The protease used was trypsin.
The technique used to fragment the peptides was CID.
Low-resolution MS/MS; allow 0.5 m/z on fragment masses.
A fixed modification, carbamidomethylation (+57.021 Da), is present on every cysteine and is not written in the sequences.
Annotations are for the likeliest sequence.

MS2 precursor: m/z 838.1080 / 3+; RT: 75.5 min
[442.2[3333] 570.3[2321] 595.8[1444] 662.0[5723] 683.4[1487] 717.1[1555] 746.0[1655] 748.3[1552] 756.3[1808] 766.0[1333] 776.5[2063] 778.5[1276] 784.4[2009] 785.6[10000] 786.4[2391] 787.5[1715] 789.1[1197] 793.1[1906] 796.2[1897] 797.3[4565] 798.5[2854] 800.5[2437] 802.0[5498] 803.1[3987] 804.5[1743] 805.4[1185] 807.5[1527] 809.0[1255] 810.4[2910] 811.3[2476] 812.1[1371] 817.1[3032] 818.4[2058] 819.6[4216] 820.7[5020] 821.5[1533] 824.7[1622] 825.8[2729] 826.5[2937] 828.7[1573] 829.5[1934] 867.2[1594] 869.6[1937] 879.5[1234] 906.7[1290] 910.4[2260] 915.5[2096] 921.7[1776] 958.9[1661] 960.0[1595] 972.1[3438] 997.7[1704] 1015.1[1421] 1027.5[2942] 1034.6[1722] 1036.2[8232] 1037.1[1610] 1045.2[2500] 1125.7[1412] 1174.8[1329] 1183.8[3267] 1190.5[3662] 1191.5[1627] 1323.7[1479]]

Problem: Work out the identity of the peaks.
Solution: y4 442.2; y5 +Q 570.3; y6 +L 683.4; y7 +N 797.3; y8 +L 910.4; y12 2+ 662.0; b7 818.4; b10 +PFQ 1190.5; b10 2+ 595.8; b14 2+ 802.0; b17 2+ +LNL 972.1; b18 2+ +Q 1036.2; b21 2+ +PVV 1183.8; b6 or y13-H2O 2+ 717.1; b16 2+ or b8 915.5; y7 M+1 798.5; b10 M+1 1191.5

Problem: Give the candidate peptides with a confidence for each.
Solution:
1. YDLHSTTPFQPSDILNLQPVVK - 0.99

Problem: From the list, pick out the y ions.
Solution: y4, y5, y6, y7, y8 and y12.

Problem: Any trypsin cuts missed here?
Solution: Count: 0.

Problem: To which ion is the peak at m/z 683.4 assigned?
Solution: The ion observed at m/z 683.4 is y6. It represents the last 6 residues (LQPVVK), charge 1+.

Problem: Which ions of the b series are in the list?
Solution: b7, b10, b14, b17, b18 and b21.